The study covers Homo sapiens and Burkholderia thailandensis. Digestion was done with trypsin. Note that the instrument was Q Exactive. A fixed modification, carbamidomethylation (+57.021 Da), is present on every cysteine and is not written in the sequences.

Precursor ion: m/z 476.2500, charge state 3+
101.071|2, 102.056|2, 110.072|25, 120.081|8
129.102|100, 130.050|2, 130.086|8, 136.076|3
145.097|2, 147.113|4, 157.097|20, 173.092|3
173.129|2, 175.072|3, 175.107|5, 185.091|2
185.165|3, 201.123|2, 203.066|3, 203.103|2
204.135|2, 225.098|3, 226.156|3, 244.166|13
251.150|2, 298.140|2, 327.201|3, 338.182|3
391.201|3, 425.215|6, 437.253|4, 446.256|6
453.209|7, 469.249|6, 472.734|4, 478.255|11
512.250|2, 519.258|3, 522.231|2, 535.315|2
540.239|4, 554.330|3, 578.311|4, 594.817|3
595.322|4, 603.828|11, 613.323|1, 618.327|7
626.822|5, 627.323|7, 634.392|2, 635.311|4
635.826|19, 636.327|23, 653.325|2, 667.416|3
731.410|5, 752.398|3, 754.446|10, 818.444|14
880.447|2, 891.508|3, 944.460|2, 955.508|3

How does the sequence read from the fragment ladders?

Precursor record: m/z 476.2500 | charge 3+ | neutral mass 1425.728 Da.

y ions in order from the C-terminus, measured from water plus a proton (19.018):
y1 147.113: +128.095 = K
y2 244.166: +97.053 = P
y3 391.201: +147.035 = M(+15.99)
y4 519.258: +128.057 = Q
y5 618.327: +99.069 = V
y6 731.410: +113.083 = L/I
y7 818.444: +87.034 = S
y8 955.508: +137.064 = H
Final y -> MH+: 471.23 = a stretch of undetermined residues

Combined: [471.23]HSLVQM(+15.99)PK. These steps give only the mass of each gap. Mass does not tell L from I, so L stands for either.

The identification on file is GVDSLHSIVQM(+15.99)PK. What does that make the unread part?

GVDSL accounts for the 471.23 gap (calc. 471.233).
The whole peptide comes to 1425.729 Da, against 1425.728 measured.

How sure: 99%
Identified fragments: Imm-Q at 101.071; Imm-H at 110.072; a_2 at 129.102; y_1-17 at 130.086; y_1 at 147.113; b_2 at 157.097; internal-SL-28 at 173.129; internal-DS-28 at 175.072; internal-SL at 201.123; internal-DS at 203.066; internal-HS at 225.098; y_2-18 at 226.156; y_2 at 244.166; internal-LH at 251.150; y_3-64 at 327.201; internal-SLH at 338.182; y_3 at 391.201; internal-SLHS at 425.215; internal-HSIV at 437.253; y_8-64^2 at 446.256; internal-DSLH at 453.209; y_8-18^2 at 469.249; y_8^2 at 478.255; y_4 at 519.258; y_5-64 at 554.330; y_10^2 at 578.311; y_11-64^2 at 603.828; y_5 at 618.327; y_11-18^2 at 626.822; y_11-18^2 iso1 at 627.323; y_11^2 at 635.826; y_11^2 iso1 at 636.327; y_6-64 at 667.416; y_6 at 731.410; y_7-64 at 754.446; y_7 at 818.444; y_8-64 at 891.508; y_8 at 955.508